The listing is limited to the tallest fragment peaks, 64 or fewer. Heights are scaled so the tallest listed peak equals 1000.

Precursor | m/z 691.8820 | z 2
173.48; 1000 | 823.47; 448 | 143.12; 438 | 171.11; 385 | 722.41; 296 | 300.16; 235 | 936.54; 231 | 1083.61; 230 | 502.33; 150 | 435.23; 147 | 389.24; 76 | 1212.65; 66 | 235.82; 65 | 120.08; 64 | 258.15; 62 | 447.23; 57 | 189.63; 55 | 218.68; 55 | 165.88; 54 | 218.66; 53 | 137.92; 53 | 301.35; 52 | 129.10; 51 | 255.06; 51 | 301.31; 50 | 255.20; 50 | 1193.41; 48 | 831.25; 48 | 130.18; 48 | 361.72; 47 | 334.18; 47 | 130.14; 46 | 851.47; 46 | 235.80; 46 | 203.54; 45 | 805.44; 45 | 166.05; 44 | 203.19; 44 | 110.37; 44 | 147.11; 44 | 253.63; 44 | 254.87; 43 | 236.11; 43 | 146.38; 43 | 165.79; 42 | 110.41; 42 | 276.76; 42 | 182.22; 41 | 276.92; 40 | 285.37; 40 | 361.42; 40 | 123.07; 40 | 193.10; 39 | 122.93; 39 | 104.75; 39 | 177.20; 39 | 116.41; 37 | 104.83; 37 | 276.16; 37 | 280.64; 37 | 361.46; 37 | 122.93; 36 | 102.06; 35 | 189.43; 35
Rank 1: GLEFLTGYLIEK, 99%
Modifications: none
Molecular formula: C66H103N13O19
Theoretical neutral mass: 1381.7493 Da
Precursor error: +0.1 ppm
Bond coverage: 9 of 11
Protein's organism: Nitratidesulfovibrio vulgaris
Order taken from the database: G1-L2, G7-Y8
Fragment ions: imm. E = 102.06, imm. F = 120.08, y1-H2O+ = 129.10, a2+ = 143.12, y1+ = 147.11, b2+ = 171.11, y2-H2O+ = 258.15, y2+ = 276.16, b3+ = 300.16, GYL internal = 334.18, y3+ = 389.24, LTGY internal = 435.23, b4+ = 447.23, y4+ = 502.33, y6+ = 722.41, y7-H2O+ = 805.44, y7+ = 823.47, y8+ = 936.54, y9+ = 1083.61, y10+ = 1212.65

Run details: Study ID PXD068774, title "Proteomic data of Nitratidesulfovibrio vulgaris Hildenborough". Species sampled: Nitratidesulfovibrio vulgaris str. Hildenborough. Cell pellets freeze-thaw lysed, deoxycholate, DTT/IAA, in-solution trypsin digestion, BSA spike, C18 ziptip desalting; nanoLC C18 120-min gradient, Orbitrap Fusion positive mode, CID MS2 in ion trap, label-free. Experimental condition: strain: Hildenborough DSM 644; material: whole cell pellet; treatment: no sulfamethoxazole; dose: 0 µM; medium: hydrogen, acetate, sulfate; time: day 31, late stationary phase; extract: tryptic digest of crude extract. The enzyme used for digestion was trypsin. Peptides were fragmented with HCD and the spectra were recorded on Orbitrap Fusion.